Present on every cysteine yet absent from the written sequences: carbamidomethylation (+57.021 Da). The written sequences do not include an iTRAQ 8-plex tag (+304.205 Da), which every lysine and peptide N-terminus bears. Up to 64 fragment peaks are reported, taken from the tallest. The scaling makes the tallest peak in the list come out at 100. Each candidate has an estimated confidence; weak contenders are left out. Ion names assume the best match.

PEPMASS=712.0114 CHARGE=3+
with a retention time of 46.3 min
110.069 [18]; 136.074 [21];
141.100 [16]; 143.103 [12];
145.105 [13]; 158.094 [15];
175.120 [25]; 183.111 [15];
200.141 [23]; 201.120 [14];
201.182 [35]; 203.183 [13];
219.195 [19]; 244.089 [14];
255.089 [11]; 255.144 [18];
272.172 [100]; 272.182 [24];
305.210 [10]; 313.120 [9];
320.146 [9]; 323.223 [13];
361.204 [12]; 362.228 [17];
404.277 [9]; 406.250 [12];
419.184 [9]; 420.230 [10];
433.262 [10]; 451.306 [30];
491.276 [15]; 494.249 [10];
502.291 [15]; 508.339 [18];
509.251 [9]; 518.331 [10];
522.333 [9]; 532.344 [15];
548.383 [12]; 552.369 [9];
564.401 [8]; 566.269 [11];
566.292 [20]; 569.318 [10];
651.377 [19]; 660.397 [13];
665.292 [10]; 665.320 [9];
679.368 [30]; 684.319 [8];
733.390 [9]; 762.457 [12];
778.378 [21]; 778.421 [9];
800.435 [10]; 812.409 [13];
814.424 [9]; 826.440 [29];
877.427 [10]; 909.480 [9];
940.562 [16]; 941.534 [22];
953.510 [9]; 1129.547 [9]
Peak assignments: 158.094: y1-NH3; 175.120: y1; 255.144: y2-NH3; 272.172: y2; 305.210: tag ion; 362.228: b1; 494.249: y8-H2O++; 502.291: b3-CH4SO; 566.292: b3; 651.377: a4; 665.320: y5; 679.368: b4; 778.378: y6; 826.440: b5; 909.480: b6-H2O; 1129.547: b8
Candidates:
1. GM(+15.99)GLFTSDQVLFMDPR (prob. 0.98)
Modifications: oxidation on M2 | Theoretical neutral mass: 2133.0542 Da | Precursor mass error: -19.6 ppm | Intensity explained: 35% | Observed mass: 2133.012 Da | Order taken from the database: M2-G3, T6-D8, Q9-V10, F12-D14

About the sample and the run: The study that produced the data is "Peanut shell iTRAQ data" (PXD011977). Organism of origin: Arachis hypogaea. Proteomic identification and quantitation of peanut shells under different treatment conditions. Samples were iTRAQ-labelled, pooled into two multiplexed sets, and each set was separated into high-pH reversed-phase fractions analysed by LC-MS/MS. The sample: run type: fraction series; material: shell; extract: high-pH reversed-phase peptide fraction; itraq channels: mixed treatment conditions. Protein cleavage by trypsin. Acquisition was done on TripleTOF 5600.